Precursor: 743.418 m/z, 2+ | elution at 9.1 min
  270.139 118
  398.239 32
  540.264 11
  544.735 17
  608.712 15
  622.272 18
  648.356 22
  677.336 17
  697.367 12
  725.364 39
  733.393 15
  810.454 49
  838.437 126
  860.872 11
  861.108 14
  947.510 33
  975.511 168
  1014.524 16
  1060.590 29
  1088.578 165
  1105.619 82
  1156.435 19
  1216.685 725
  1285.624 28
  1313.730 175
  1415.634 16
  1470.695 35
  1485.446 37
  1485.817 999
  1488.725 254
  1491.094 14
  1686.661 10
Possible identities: {"AARPNSGAIHLKPPG": 0.90}
Modifications: none; Monoisotopic mass: 1484.8212 Da; Intensity explained: 81%; Cleavages seen: 6 of 14; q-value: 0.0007; From protein: PHD finger protein 24 (Phf24, Q80TL4); Organism: Mus musculus; Order not shown by the fragments: A1-A8, P14-G15
Peak assignments:
| m/z | ion |
|---|---|
| 270.139 | y_3 |
| 398.239 | y_4 |
| 648.356 | b_13-H2O^2+ |
| 697.367 | a_8 |
| 725.364 | b_8 |
| 810.454 | a_9 |
| 838.437 | b_9 |
| 947.510 | a_10 |
| 975.511 | b_10 |
| 1060.590 | a_11 |
| 1088.578 | b_11 |
| 1216.685 | b_12 |
| 1313.730 | b_13 |
| 1485.817 | precursor |

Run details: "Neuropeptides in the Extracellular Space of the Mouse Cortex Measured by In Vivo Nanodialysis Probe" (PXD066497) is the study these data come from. Sample source (organism): Mus musculus. Digestion enzyme: none used. Measured on timsTOF Pro.